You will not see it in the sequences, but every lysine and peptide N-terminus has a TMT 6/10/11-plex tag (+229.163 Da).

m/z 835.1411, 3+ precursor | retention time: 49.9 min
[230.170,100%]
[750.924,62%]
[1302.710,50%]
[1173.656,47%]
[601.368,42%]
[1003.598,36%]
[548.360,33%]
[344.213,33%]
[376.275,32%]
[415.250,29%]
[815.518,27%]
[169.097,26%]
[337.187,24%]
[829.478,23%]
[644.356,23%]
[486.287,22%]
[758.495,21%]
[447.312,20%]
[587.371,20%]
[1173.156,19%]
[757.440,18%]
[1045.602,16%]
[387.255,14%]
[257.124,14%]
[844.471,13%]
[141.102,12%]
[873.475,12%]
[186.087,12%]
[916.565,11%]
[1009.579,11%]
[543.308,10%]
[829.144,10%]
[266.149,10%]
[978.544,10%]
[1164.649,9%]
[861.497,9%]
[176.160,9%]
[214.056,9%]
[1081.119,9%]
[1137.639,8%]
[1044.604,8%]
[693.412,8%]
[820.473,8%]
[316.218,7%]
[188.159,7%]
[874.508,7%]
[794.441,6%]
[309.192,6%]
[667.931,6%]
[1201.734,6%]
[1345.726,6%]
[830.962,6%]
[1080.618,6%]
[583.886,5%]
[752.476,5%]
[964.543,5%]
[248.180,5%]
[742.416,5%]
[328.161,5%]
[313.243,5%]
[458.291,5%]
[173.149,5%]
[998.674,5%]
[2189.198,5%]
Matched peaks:
376.275: y(1)
447.312: y(2)
548.360: y(3)
758.495: y(5)
815.518: y(6)
916.565: y(7)
1003.598: y(8)
1302.710: y(11)
1009.579: y(16)^2+
1080.618: y(18)^2+
344.213: b(1)
415.250: b(2)
486.287: b(3)
543.308: b(4)
644.356: b(5)
757.440: b(6)
844.471: b(7)
1201.734: b(8)
601.368: b(8)^2+
693.412: b(10)^2+
750.924: b(11)^2+
794.441: b(12)^2+
873.475: b(14)^2+
978.544: b(16)^2+
742.416: b(11)-NH3^2+
316.218: a(1)
387.255: a(2)
458.291: a(3)
829.144: precursor-H2O^3+
829.478: precursor-NH3^3+
230.170: intact tag
1081.119: y(18)^2+ M+1
Leading candidate: NAAGTISKPSDSTGPITAK (secure)
Modified residues: only the fixed ones
Theoretical neutral mass: 2502.4262 Da
Matched intensity: 68%
Cleavages seen: 16 of 18
Protein match: Titin (TTN, A0A5F5PKC5)
Location: 24489-24507
Order not shown by the fragments: P9-S10, P15-I16

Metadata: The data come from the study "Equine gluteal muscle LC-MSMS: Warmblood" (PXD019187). Derived from Equus caballus. Recorded for this sample: strain: Warmblood; material: gluteus medius muscle; mixed groups: myofibrillar myopathy and control horses in one TMT10 set; extract: RIPA buffer protein extract, tryptic peptides. Proteins were digested with trypsin. Recorded on Q Exactive HF.